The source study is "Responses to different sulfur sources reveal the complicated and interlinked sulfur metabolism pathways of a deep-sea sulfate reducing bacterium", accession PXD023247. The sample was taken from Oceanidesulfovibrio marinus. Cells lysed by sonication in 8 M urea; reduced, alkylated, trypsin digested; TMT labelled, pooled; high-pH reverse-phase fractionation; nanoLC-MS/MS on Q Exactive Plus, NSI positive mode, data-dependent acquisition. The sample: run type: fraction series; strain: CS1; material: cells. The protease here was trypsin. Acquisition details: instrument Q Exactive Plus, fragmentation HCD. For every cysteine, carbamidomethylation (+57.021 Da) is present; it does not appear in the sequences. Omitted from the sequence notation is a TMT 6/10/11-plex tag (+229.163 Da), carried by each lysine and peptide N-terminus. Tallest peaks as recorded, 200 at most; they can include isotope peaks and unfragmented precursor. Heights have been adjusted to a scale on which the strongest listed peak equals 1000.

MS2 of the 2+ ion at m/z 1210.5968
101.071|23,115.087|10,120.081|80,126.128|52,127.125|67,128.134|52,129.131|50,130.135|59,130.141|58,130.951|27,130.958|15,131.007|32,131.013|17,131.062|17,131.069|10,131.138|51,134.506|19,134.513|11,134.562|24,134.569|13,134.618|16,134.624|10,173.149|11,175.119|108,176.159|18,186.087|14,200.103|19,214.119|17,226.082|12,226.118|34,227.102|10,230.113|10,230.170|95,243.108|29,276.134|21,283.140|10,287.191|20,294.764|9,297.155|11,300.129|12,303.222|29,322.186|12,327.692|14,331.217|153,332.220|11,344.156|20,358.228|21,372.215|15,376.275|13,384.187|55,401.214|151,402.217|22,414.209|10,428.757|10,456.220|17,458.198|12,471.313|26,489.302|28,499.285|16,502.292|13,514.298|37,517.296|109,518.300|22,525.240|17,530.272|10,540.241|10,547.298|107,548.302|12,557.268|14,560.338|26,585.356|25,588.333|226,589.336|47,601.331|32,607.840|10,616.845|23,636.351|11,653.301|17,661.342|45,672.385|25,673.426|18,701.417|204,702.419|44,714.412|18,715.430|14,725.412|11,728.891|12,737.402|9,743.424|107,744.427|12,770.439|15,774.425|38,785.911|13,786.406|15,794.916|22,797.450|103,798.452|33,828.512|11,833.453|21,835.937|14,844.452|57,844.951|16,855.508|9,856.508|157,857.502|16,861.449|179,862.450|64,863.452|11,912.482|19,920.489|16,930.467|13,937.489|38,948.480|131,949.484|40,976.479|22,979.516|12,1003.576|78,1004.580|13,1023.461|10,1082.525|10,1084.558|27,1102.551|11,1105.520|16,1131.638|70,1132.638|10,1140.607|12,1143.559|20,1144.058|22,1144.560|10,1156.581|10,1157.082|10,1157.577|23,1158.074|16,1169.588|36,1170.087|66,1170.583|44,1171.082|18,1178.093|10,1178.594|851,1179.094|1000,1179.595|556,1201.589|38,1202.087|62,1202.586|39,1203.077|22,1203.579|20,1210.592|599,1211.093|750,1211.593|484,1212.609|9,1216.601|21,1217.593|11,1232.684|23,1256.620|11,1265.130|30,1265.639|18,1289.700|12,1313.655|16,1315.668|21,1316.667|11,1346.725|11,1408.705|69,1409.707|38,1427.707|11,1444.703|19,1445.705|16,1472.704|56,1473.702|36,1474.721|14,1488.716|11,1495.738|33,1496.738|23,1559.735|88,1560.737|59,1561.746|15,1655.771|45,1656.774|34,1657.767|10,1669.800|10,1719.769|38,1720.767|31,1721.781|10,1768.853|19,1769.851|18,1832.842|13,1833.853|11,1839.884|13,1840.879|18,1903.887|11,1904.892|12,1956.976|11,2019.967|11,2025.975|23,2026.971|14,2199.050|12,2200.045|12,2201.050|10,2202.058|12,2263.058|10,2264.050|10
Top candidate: TWAICSPGNVEDM[Oxidation]LSLPER [0.99]
Chemical formula: C101[13C]4H167N26[15N]O34S2; Calculated mass: 2419.1715 Da; Error: +3.1 ppm; Share of listed intensity explained: 76%; Cleavages seen: 16 of 18; Protein match: Carbohydrate kinase family protein (DQK91_09390, A0A6P1ZHZ5); Residues: 137-155; Order not fixed by the main ion series: P7-G8, P17-E18
Identified fragments:
175.12,y1
401.21,y3
514.30,y4
601.33,y5
714.41,y6
976.48,y8
1105.52,y9
1472.70,y13
1719.77,y15
1832.84,y16
1903.89,y17
331.22,b1
517.30,b2
588.33,b3
701.42,b4
861.45,b5
948.48,b6
1102.55,b8
1216.60,b9
1315.67,b10
1444.70,b11
1559.74,b12
2019.97,b16
384.19,y3-17
797.45,y7-64
912.48,y8-64
1408.71,y13-64
1495.74,y14-64
1655.77,y15-64
1768.85,y16-64
1839.88,y17-64
2025.98,y18-64
499.29,b2-18
930.47,b6-18
303.22,a1
489.30,a2
560.34,a3
673.43,a4
833.45,a5
920.49,a6
1178.59,prec-64^2
1201.59,prec-18^2
1202.09,prec-17^2
1210.59,prec^2
230.17,intact tag
126.13,reporter
127.13,reporter
128.13,reporter
129.13,reporter
130.14,reporter
130.14,reporter
131.14,reporter
332.22,b1 M+1
402.22,y3 M+1
518.30,b2 M+1
589.34,b3 M+1
702.42,b4 M+1
798.45,y7-64 M+1
862.45,b5 M+1
863.45,b5 M+2
949.48,b6 M+1
1179.09,prec-64^2 M+1
1179.60,prec-64^2 M+2
1202.59,prec-17^2 M+1
1211.09,prec^2 M+1
1211.59,prec^2 M+2
1316.67,b10 M+1
1409.71,y13-64 M+1
1445.71,b11 M+1
1473.70,y13 M+1
1496.74,y14-64 M+1
1560.74,b12 M+1
1561.75,b12 M+2
1656.77,y15-64 M+1
1657.77,y15-64 M+2
1720.77,y15 M+1
1721.78,y15 M+2
1769.85,y16-64 M+1
1833.85,y16 M+1
1840.88,y17-64 M+1
1904.89,y17 M+1
2026.97,y18-64 M+1